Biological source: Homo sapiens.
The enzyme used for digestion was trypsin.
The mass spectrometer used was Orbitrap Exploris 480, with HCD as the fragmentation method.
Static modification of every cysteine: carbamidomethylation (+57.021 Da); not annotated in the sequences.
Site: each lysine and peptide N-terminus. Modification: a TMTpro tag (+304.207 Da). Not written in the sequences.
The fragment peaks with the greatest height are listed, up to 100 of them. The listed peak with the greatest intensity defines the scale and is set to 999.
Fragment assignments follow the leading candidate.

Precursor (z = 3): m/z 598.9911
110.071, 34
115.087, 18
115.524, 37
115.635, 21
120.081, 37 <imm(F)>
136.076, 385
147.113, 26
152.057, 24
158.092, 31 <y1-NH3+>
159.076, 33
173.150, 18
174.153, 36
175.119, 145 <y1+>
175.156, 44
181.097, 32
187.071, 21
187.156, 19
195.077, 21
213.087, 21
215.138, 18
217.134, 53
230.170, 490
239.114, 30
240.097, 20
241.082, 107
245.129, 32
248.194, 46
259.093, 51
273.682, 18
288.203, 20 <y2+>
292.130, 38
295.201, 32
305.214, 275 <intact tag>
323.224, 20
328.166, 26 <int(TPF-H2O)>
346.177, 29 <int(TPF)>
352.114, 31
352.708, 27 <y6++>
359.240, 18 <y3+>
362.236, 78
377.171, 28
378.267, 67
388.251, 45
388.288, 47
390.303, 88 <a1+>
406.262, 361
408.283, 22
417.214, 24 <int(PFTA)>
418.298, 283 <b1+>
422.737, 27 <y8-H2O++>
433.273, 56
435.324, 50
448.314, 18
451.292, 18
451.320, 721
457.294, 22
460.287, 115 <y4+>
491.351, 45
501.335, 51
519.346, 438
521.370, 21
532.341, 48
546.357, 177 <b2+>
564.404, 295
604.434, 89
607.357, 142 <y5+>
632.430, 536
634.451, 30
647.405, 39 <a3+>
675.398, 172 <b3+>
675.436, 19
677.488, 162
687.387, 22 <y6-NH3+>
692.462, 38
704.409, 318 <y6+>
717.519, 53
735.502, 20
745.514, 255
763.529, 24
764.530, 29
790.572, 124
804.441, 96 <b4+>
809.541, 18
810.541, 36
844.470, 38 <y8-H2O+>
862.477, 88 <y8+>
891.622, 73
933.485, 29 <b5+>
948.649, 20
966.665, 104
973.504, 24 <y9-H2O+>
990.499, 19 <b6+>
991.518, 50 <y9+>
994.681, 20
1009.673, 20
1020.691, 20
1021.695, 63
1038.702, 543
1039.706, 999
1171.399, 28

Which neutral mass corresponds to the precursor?
Neutral mass: 1793.951 Da; formula: (m/z − 1.00728) × 3.

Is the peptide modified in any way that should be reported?
No, none to report.

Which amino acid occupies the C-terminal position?
R, arginine.

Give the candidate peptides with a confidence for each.
  LQEEEGTPFTAIR (0.99)

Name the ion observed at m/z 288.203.
Peak m/z 288.203 -> y2+: the last 2 residues (IR), charge 1+.